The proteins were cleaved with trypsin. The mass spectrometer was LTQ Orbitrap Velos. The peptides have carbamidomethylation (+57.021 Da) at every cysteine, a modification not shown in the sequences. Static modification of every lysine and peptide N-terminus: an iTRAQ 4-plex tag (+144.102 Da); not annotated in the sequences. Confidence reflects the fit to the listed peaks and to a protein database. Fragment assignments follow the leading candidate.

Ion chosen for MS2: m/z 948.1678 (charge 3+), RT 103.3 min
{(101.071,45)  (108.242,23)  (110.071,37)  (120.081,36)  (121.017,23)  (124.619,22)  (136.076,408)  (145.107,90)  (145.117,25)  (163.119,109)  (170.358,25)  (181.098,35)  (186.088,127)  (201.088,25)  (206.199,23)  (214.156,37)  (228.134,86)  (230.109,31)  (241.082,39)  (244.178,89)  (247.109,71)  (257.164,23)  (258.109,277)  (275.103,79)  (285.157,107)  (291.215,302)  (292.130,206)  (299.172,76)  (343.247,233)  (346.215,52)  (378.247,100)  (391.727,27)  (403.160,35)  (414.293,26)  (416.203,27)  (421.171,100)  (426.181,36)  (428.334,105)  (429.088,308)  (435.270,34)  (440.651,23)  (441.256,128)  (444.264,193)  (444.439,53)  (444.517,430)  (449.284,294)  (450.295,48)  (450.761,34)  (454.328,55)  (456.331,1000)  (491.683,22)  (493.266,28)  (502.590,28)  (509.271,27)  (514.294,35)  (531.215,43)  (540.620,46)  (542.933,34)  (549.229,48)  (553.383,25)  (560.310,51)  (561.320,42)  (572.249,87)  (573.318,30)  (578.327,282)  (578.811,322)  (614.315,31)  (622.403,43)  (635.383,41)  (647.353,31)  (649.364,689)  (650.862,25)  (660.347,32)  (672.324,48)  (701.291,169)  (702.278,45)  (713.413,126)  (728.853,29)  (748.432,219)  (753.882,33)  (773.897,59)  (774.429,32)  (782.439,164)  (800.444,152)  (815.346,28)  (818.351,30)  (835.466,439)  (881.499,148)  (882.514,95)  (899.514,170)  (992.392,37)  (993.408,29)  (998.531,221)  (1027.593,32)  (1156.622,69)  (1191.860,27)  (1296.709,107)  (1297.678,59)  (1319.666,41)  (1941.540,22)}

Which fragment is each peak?
101.071: immonium Q, 136.076: immonium Y, 186.088: internal GQ, 201.088: internal AE, 228.134: internal VQ, 244.178: b(1), 258.109: internal QE, 285.157: internal QVG, 291.215: y(1), 292.130: internal YQ, 299.172: internal GQL, 343.247: b(2), 378.247: y(2), 403.160: internal QEY-H2O, 421.171: internal QEY, 428.334: a(3), 449.284: y(3), 456.331: b(3), 549.229: internal QEYQ, 553.383: b(4), 572.249: internal PCSVQ, 578.327: y(4), 649.364: y(5), 701.291: internal PCSVQE, 713.413: b(5), 748.432: y(6), 782.439: b(6)-H2O, 800.444: b(6), 835.466: y(7), 881.499: b(7)-H2O, 899.514: b(7), 998.531: y(8), 1156.622: b(9)

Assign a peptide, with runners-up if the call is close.
VVLPCSVQEYQVGQLYSVAEASK (99%)

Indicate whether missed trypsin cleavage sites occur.
Count: 0.

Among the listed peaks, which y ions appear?
y1, y2, y3, y4, y5, y6, y7 and y8.

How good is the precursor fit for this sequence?
Computed m/z 948.1681, giving -0.4 ppm error.